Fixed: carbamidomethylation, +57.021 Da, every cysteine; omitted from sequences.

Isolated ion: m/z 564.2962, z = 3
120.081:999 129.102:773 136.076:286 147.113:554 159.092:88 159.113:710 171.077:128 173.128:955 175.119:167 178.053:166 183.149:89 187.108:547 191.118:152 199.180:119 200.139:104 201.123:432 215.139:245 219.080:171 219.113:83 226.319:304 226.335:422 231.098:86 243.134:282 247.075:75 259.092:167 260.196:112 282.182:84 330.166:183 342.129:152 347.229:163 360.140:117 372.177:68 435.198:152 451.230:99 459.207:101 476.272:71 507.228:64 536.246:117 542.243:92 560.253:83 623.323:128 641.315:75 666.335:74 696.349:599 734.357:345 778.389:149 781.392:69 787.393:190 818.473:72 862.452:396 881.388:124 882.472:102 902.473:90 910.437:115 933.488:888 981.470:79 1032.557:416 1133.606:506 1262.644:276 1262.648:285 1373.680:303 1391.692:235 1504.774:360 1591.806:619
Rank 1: VSIEETVAKEEESLK - 0.99
Modified residues: none
Molecular formula: C72H123N17O29
Explained intensity: 67%
Cleavages seen: 13 of 14
Organism: Rattus norvegicus
Order not shown by the fragments: none
Annotation: 129.102 y1-H2O; 147.113 y1; 159.113 a2; 173.128 int. SI-CO; 187.108 b2; 200.139 int. AK; 201.123 int. SI; 215.139 int. IE-CO; 231.098 int. ET; 243.134 int. IE; 259.092 int. EE; 260.196 y2; 282.182 b3-H2O; 330.166 int. SIE; 342.129 int. EET-H2O; 347.229 y3; 360.140 int. EET; 372.177 int. IEE; 459.207 int. SIEE; 476.272 y4; 641.315 b6-H2O; 696.349 y12^2; 734.357 y6; 862.452 y7; 933.488 y8; 1032.557 y9; 1133.606 y10; 1262.648 y11; 1373.680 y12-H2O; 1391.692 y12; 1504.774 y13; 1591.806 y14

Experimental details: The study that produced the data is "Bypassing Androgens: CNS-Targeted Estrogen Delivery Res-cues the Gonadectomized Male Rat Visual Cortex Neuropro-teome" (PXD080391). The sample was obtained from Rattus norvegicus. Sample conditions: strain: Brown Norway; material: visual cortex; treatment: orchiectomy. Cleavage enzyme: trypsin. The spectra were recorded on Orbitrap Exploris 480.